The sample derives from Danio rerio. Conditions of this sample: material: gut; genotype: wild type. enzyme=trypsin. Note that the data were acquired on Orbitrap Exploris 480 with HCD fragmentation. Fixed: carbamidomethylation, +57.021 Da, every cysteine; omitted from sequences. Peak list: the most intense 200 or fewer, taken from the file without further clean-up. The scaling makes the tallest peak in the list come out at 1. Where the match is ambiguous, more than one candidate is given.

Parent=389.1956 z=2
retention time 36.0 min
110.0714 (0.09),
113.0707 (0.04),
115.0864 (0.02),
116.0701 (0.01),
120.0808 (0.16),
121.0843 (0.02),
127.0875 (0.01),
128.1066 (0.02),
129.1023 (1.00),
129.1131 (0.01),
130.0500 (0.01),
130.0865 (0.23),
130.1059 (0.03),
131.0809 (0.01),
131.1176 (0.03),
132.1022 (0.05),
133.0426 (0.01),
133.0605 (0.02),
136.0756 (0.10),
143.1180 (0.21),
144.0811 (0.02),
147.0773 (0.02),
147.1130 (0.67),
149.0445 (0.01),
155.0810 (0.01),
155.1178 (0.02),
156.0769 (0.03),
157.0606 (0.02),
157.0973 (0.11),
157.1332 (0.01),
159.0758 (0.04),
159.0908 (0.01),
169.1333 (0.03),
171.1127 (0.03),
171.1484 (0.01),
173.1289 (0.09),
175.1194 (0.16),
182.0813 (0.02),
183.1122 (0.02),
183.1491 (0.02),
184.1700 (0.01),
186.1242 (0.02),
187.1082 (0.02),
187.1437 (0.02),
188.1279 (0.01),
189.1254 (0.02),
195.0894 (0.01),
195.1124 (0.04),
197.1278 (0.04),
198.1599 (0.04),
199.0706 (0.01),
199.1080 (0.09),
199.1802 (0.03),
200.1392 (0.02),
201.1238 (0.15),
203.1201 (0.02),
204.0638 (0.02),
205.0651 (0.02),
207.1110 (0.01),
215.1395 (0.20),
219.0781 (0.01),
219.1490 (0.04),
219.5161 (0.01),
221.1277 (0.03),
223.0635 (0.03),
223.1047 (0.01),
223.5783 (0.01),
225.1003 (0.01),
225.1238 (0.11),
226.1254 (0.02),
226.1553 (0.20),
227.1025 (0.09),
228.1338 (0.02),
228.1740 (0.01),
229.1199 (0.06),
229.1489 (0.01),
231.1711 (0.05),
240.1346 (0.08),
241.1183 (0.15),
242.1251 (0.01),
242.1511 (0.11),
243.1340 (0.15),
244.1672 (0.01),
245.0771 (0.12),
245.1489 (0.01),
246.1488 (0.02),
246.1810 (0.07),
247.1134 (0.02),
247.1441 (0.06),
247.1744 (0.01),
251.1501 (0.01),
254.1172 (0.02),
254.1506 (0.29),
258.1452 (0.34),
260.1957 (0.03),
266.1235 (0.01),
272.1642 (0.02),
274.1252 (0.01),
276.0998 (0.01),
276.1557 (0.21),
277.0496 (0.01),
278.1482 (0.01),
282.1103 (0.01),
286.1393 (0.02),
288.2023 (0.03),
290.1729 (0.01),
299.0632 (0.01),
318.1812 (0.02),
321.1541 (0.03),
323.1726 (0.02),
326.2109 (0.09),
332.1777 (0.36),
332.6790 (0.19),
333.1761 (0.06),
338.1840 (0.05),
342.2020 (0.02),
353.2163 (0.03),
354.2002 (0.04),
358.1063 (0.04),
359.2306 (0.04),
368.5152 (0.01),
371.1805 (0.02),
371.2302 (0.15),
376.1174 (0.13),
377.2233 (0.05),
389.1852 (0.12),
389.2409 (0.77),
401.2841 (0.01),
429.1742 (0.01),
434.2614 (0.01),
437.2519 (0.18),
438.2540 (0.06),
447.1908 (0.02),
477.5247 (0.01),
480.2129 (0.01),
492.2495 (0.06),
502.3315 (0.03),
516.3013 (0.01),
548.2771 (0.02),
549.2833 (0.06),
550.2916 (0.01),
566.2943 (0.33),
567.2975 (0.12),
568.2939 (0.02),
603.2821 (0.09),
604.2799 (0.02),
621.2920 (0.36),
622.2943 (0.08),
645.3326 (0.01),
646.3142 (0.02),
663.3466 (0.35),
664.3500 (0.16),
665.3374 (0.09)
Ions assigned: 147.1130 y(1) +K | 246.1810 y(2) +V | 377.2233 y(3) +M | 492.2495 y(4) +D | 621.2920 y(5) +E | 157.0973 b(2) +GV | 286.1393 b(3) +E | 130.0865 y(1)-17 | 603.2821 y(5)-18 | 129.1023 a(2) | 258.1452 a(3) | 358.1063 int(EDM-18) | 376.1174 int(EDM) | 604.2799 y(5)-18 M+1 | 622.2943 y(5) M+1
Peptide candidates:
1. GVEDMVK (0.98)
Modifications: none; Chemical formula: C32H56N8O12S; Backbone bonds with an ion: 5 of 6; Protein: Uncharacterized protein isoform X1 (LOC100330485, A0A8M9PY66); Protein positions: 137-143; Measured neutral mass: 776.377 Da; Residues the ladder does not order: G1-V2